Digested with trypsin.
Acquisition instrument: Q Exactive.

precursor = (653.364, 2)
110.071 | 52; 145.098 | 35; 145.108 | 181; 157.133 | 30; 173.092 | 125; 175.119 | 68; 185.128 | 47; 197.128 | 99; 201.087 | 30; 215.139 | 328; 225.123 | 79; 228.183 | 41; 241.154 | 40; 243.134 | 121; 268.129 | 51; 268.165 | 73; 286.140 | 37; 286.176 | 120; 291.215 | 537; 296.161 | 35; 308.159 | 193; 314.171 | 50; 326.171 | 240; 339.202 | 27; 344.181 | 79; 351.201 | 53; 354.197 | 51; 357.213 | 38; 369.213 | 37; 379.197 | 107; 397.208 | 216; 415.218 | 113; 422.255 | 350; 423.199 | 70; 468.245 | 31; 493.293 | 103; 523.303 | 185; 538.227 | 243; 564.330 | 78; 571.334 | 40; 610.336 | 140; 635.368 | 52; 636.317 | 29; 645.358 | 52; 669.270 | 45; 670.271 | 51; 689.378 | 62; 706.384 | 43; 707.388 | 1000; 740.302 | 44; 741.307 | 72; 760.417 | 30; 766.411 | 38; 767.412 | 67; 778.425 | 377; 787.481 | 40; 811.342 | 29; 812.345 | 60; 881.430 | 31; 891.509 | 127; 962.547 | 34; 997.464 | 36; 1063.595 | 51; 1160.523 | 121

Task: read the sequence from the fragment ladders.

The precursor, m/z 653.364 with charge state 2+, has neutral mass 1304.713 Da.

Take water plus a proton (19.018) as the start and read the y series from the C-terminus:
y1 291.215: +272.197 = K(+144.10)
y2 422.255: +131.040 = M
y3 523.303: +101.048 = T
y4 610.336: +87.033 = S
y5 707.388: +97.052 = P
y6 778.425: +71.037 = A
y7 891.509: +113.084 = L/I
y8 962.547: +71.038 = A
y9 1063.595: +101.048 = T
Difference between MH+ and the last y ion: 242.13 = possibly E + L/I (order not shown)

b fragments, read from the N-terminus, starting with one proton (1.007):
b2 243.134: +242.127 = possibly E + L/I (order not shown)
b3 344.181: +101.047 = T
b4 415.218: +71.037 = A

That gives {242.127}TALAPSTMK[iTRAQ4plex]; these steps do not settle the rest. Leu and Ile weigh the same, so both are written L.

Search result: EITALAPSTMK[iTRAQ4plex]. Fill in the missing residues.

EI weighs 242.127, for the gap of 242.127.
Peptide mass: 1304.713 Da (calculated).

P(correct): 99%
Assignments: 707.388 is y5, 291.215 is y1, 778.425 is y6, 422.255 is y2, 215.139 is a2, 326.171 is b3-18, 397.208 is b4-18, 523.303 is y3, 145.108 is tag ion, 610.336 is y4, 891.509 is y7, 173.092 is internal TA, 243.134 is b2, 286.176 is internal ITA, 415.218 is b4, 344.181 is b3, 225.123 is b2-18, 268.165 is internal ITA-18, 689.378 is y5-18, 354.197 is y5^2, 268.129 is internal PST-18, 1063.595 is y9, 185.128 is internal AL, 357.213 is internal TALA, 286.140 is internal PST, 369.213 is internal LAPS, 145.098 is internal TA-28, 962.547 is y8, 760.417 is y6-18, 157.133 is internal AL-28